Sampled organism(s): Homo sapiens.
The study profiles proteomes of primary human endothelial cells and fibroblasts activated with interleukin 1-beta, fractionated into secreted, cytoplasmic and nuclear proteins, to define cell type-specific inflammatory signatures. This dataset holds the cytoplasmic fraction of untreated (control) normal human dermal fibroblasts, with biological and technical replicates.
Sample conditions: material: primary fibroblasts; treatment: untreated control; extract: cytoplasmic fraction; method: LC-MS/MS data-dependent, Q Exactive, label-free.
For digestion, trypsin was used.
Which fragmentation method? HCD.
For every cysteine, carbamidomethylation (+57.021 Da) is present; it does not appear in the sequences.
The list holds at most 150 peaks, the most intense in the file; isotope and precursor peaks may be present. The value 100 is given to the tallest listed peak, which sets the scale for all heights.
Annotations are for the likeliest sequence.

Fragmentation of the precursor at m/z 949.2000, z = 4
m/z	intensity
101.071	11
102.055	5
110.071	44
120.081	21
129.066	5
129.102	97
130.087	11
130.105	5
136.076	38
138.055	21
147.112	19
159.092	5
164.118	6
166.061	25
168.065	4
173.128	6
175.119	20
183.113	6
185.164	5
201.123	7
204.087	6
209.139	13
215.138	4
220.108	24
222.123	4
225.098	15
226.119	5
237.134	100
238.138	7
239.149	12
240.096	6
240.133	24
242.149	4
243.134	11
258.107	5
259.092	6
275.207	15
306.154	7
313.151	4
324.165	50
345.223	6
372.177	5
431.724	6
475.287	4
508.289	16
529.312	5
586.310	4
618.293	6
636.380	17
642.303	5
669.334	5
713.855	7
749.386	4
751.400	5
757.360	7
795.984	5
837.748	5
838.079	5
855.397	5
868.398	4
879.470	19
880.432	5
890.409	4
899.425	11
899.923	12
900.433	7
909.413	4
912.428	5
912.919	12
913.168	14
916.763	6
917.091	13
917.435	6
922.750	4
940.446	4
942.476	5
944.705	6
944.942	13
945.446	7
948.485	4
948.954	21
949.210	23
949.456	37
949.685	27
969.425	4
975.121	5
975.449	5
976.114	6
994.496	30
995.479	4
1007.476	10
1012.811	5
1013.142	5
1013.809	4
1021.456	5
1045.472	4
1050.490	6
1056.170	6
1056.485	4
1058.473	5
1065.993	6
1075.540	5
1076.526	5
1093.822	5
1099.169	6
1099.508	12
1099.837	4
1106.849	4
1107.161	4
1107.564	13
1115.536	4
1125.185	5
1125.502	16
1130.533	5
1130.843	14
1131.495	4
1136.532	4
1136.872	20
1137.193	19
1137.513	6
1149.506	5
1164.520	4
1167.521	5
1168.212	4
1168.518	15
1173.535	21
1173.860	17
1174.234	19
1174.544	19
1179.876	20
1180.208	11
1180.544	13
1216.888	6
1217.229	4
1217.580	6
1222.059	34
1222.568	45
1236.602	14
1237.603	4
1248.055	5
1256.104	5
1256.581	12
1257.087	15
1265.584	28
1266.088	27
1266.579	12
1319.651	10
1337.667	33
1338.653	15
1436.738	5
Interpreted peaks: 129.102 y1-H2O, 110.071 immonium H, 949.456 parent⁴⁺ M+2, 240.133 b2-NH3, 949.210 parent⁴⁺ M+1, 120.081 b2-H2O²⁺, 948.954 parent⁴⁺, 1173.535 b28³⁺, 1136.872 y27³⁺ M+1, 147.112 y1, 1173.860 b28³⁺ M+1, 1168.518 b9 M+1, 275.207 y2, 239.149 b2-H2O, 130.087 y1-NH3, 101.071 immonium Q, 306.154 b5-NH3²⁺, 713.855 y11²⁺, 757.360 b6, 944.705 parent-NH3⁴⁺, 975.449 y23³⁺ M+1, 1012.811 y24³⁺, 975.121 y23³⁺, 837.748 y20³⁺, 102.055 immonium E, 838.079 y20³⁺ M+1, 1256.104 y20²⁺, 130.105 y1-H2O M+1, 1130.533 b27³⁺, 1167.521 b9, 1013.142 y24³⁺ M+1, 1136.532 y27³⁺, 586.310 y5-NH3, 1106.849 b26³⁺, 475.287 y4
Peptide: KQELEEICHDLEARVEEEEERCQHLQAEKK picked at isotope +1
Estimated probability: 40%
Competing matches: KQELEEICHDLEARVEEEEERCQ[Deamidated]HLQAEKK (25%); KQELEEICHDLEARVEEEEERCQHLQ[Deamidated]AEKK (20%)
From protein: Myosin-9 (MYH9, P35579) | Species: Homo sapiens